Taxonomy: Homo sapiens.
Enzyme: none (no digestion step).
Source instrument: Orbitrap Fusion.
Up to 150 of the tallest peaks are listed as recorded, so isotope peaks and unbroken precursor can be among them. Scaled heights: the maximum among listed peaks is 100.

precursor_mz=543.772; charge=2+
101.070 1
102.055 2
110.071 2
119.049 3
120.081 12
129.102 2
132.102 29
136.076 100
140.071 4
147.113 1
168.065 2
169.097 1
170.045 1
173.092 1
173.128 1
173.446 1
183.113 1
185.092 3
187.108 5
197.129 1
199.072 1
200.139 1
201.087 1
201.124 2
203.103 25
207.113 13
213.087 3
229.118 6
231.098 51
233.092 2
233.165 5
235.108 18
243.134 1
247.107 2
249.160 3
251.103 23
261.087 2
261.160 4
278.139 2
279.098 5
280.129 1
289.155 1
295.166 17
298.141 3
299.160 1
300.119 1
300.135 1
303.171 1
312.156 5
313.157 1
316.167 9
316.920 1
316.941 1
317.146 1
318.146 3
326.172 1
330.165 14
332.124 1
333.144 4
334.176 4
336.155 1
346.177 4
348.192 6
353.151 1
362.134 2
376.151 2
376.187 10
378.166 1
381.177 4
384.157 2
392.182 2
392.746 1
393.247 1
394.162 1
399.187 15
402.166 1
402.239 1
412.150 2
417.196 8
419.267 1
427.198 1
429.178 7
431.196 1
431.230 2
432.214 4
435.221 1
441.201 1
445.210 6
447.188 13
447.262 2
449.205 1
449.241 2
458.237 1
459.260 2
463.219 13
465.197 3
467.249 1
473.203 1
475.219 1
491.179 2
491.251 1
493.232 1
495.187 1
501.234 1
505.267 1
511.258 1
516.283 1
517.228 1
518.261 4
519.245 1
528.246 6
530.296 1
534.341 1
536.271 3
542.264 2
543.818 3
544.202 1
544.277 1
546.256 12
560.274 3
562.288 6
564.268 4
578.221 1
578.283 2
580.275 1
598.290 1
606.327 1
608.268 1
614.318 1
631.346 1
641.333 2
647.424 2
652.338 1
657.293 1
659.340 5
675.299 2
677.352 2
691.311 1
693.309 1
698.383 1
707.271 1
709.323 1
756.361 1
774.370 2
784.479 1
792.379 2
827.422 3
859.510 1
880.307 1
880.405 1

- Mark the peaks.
  132.102 [y(1)] | 295.166 [y(2)] | 231.098 [b(2)] | 330.165 [b(3)] | 417.196 [b(4)] | 564.268 [b(5)] | 677.352 [b(6)] | 792.379 [b(7)] | 392.182 [y(3)-H2O] | 505.267 [y(4)-H2O] | 652.338 [y(5)-H2O] | 213.087 [b(2)-H2O] | 312.156 [b(3)-H2O] | 399.187 [b(4)-H2O] | 546.256 [b(5)-H2O] | 659.340 [b(6)-H2O] | 774.370 [b(7)-H2O] | 203.103 [a(2)] | 536.271 [a(5)] | 169.097 [int(VS-H2O)] | 187.108 [int(VS)] | 201.124 [int(EV-CO)] | 207.113 [int(SF-CO)] | 229.118 [int(EV)] | 233.165 [int(FL-CO)] | 235.108 [int(SF)] | 251.103 [int(DY-CO)] | 261.160 [int(FL)] | 279.098 [int(DY)] | 316.167 [int(VSF-H2O)] | 334.176 [int(VSF)] | 348.192 [int(SFL)] | 376.187 [int(FLD)] | 447.262 [int(VSFL)] | 463.219 [int(EVSF)] | 102.055 [imm E] | 120.081 [imm F] | 136.076 [imm Y] | 313.157 [b(3)-H2O isotope]

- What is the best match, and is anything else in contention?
  TEVSFLDYI
P(correct): 99%
Lower-ranked matches: none in contention

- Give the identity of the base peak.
  The signal at m/z 136.076 is annotated imm Y: the immonium ion of tyrosine.

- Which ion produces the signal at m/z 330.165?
  The ion observed at m/z 330.165 is b(3). It represents the first 3 residues (TEV), charge 1+.

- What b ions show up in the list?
  b2, b3, b4, b5, b6 and b7.

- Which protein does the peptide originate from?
  Copine-8 (CPNE8, Q86YQ8), residues 294 to 302.